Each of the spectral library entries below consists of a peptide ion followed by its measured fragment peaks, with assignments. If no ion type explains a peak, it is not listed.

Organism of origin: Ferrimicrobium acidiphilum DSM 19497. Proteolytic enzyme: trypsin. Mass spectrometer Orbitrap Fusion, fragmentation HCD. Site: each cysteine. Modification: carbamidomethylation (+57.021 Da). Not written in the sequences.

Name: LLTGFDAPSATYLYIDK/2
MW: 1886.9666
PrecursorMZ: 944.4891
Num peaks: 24
199.181 6 a_2
227.175 14 b_2
306.145 6 int TGF
328.225 6 b_3
367.234 5 b_4-H2O
375.225 5 y_3
421.171 10 int TGFD
538.288 11 y_4
700.370 7 b_7-H2O
718.383 7 b_7
814.429 5 y_6
831.400 6 y_15 2+
831.906 7 y_15 2+ isotope
935.473 6 prec-H2O 2+
935.987 6 prec-NH3 2+
936.490 11 prec-NH3 2+ isotope
1073.548 6 y_9
1170.607 100 y_10
1241.643 29 y_11
1356.669 32 y_12
1503.732 8 y_13
1504.745 9 y_13 isotope
1560.760 12 y_14
1661.823 13 y_15
P(correct): 0.99